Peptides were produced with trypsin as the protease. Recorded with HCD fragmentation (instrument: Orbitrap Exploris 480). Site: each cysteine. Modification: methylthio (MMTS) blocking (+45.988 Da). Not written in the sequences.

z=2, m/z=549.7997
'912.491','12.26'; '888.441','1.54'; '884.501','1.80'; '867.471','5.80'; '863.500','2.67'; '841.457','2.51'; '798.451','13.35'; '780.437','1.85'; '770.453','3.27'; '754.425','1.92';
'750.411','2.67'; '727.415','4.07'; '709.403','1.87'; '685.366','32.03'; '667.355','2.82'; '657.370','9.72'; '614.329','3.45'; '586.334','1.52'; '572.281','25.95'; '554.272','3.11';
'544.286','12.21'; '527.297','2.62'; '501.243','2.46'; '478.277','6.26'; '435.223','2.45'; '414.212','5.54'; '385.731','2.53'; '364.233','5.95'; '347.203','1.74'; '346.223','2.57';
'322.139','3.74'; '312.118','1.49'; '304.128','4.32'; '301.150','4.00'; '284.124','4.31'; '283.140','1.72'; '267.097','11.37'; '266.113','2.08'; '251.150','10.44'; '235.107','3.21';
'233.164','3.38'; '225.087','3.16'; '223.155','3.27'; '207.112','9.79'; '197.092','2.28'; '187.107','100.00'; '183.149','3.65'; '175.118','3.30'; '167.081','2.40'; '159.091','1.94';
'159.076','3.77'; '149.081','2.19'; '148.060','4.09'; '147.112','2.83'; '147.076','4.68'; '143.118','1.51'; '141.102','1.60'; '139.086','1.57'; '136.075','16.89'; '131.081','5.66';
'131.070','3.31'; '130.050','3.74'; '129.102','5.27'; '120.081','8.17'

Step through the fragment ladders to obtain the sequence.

The 2+ precursor ion, m/z 549.7997, has neutral mass 1097.585 Da.

For the b series, read from the N-terminus and start from a proton (1.007):
b2 159.076: +158.069 = possibly A + S, or G + T
b3 322.139: +163.063 = Y
b4 435.223: +113.084 = L/I
b5 572.281: +137.058 = H
b6 685.366: +113.085 = L/I
b7 798.451: +113.085 = L/I
b8 912.491: +114.040 = N
From the last b ion to the whole peptide (MH+ - H2O): 168.09 = possibly A + P

So far the sequence reads {158.069}YLHLLN{168.09}, with masses in place of the unread parts. Each L may be isoleucine.

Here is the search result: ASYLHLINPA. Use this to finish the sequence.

158.069 = AS (calculated 158.069)
168.09 = PA (calculated 168.090)
Its calculated mass is 1097.587 Da, and the precursor gives 1097.585.

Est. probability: 99%
Peak assignments: y2 at 187.11 | y3 at 301.15 | b2 at 159.08 | b3 at 322.14 | b4 at 435.22 | b5 at 572.28 | b6 at 685.37 | b7 at 798.45 | b8 at 912.49 | y3-H2O at 283.14 | y3-NH3 at 284.12 | b3-H2O at 304.13 | b5-H2O at 554.27 | b6-H2O at 667.36 | b7-H2O at 780.44 | a2 at 131.08 | a5 at 544.29 | a6 at 657.37 | a7 at 770.45 | a8 at 884.50 | int. LH-CO at 223.16 | int. LH at 251.15 | int. LHL at 364.23 | int. YLH at 414.21 | int. HLIN at 478.28 | int. SYLH at 501.24 | int. YLHL at 527.30 | Imm-Y at 136.08